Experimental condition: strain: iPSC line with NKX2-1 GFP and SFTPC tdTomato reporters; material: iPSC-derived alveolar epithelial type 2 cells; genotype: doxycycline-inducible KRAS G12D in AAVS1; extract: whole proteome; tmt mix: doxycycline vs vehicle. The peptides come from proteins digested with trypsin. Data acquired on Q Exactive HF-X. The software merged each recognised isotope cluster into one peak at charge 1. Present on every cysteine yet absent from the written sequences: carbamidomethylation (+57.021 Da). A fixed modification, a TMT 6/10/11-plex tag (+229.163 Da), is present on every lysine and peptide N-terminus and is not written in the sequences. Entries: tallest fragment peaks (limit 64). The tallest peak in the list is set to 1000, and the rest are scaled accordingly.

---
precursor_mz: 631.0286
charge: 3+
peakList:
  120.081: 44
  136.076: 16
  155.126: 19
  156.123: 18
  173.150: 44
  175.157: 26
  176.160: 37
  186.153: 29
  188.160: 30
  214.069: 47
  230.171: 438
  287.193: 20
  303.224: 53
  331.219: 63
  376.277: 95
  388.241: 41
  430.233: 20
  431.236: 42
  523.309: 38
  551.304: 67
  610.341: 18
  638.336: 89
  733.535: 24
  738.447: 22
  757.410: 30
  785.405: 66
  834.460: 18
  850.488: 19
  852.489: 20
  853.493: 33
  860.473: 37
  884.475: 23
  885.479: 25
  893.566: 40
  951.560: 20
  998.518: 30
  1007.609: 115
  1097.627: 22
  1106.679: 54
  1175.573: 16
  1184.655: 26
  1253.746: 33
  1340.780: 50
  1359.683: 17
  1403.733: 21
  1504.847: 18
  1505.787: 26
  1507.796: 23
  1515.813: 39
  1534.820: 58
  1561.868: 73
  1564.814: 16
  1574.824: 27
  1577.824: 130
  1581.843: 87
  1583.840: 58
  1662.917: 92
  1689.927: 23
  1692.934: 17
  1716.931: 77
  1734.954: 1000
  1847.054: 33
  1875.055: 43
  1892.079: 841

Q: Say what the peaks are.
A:
376.277 y1+
733.535 y2+
893.566 y3+
1007.609 y4+
1106.679 y5+
1253.746 y6+
1340.780 y7+
331.219 b1+
388.241 b2+
551.304 b3+
638.336 b4+
785.405 b5+
884.475 b6+
998.518 b7+
1515.813 b9+
303.224 a1+
523.309 a3+
610.341 a4+
757.410 a5+
120.081 immonium F
136.076 immonium Y
230.171 cleaved tag
885.479 b6+ iso1

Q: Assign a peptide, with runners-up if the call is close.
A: TGYSFVNCKK (99%)

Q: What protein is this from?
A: Elongation factor Ts, mitochondrial (TSFM, P43897), residues 57 to 66.

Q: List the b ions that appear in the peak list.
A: b1, b2, b3, b4, b5, b6, b7 and b9.

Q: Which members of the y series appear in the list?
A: y1, y2, y3, y4, y5, y6 and y7.

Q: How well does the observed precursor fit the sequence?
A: The computed m/z is 631.0287; the error is therefore -0.1 ppm.